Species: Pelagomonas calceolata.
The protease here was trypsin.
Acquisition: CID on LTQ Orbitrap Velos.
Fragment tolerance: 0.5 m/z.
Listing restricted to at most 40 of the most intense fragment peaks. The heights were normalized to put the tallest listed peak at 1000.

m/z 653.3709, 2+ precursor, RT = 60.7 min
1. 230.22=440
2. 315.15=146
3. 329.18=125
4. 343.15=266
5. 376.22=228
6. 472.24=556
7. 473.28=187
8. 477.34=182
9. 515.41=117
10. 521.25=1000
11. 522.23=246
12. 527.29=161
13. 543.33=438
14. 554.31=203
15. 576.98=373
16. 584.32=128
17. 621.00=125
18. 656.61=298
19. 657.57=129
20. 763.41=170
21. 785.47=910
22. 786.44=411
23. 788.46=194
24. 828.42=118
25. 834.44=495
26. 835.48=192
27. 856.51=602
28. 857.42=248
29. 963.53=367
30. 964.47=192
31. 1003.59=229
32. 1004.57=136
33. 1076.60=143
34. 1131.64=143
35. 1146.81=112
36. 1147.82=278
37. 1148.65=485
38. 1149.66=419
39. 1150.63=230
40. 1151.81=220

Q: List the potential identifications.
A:
- [TMT6plex]-LEALEAFQR (prob. 99%)

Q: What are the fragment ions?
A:
* 315.15 = a1
* 343.15 = b1
* 472.24 = b2
* 473.28 = b2 isotope
* 515.41 = a3
* 521.25 = y4
* 522.23 = y4 isotope
* 543.33 = b3
* 763.41 = y6
* 785.47 = b5
* 786.44 = b5 isotope
* 834.44 = y7
* 835.48 = y7 isotope
* 856.51 = b6
* 857.42 = b6 isotope
* 963.53 = y8
* 964.47 = y8 isotope
* 1003.59 = b7
* 1004.57 = b7 isotope
* 1131.64 = b8

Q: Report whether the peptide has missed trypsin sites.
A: The peptide contains none.

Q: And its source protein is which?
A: Uncharacterized protein (PECAL_3P01400, A0A8J2SPK0), residues 286 to 294.